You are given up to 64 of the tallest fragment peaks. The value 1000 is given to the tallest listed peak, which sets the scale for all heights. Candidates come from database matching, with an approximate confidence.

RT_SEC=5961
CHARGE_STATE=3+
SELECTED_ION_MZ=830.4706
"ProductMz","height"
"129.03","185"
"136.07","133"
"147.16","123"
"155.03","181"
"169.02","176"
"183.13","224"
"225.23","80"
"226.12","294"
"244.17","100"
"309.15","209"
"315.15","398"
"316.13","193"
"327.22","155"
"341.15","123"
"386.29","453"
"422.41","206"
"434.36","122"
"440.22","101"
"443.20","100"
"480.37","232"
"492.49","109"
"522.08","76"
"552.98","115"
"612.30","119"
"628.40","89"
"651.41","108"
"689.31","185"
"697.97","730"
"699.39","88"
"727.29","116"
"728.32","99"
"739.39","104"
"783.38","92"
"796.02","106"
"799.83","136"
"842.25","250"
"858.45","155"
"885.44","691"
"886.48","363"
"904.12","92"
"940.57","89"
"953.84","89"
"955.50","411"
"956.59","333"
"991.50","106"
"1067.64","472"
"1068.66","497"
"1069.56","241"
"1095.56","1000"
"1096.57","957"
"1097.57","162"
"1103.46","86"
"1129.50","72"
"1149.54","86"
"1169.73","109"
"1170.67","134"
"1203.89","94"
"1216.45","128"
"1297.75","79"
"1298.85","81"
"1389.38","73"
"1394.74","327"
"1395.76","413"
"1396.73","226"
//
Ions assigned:
ion	m/z
y1+	147.16
y3+	315.15
y4+	386.29
y6+	612.30
y9+	955.50
y10+	1068.66
y11+	1169.73
y13+	1297.75
y14+	1394.74
y14++	697.97
b6+	628.40
b9+	885.44
b9++	443.20
b11+	1095.56
y1-H2O+	129.03
a7+	699.39
b7+ or y7+	727.29
b9+ isotope	886.48
y10+ isotope	1069.56
y13+ isotope	1298.85
First choice: ARELASVSAPIPGATILDDLIAPAK
Confidence: very high, 99%
Alternative assignments: none
Calculated mass: 2488.3901 Da
Precursor mass error: -0.0 ppm
Share of listed intensity explained: 45%
Bond coverage: 11 of 24
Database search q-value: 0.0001
Protein: G-patch domain-containing protein (gpatch1.L, A0A974D322)
Residues: 128-152
Species: Xenopus laevis
Observed mass: 2488.390 Da
Order taken from the database: A1-S6, V7-A9, P10-I11, G13-A14, L17-D19, P23-A24

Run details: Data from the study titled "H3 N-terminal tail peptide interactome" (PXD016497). The sample is from Xenopus laevis. Conditions of this sample: material: egg extract; extract: biotinylated H3.3 N-terminal tail peptide pull-down, streptavidin beads. Peptides were produced with trypsin as the protease. Mass spectrometer Orbitrap Fusion, fragmentation HCD. Fragment m/z values are accurate only to about 0.5.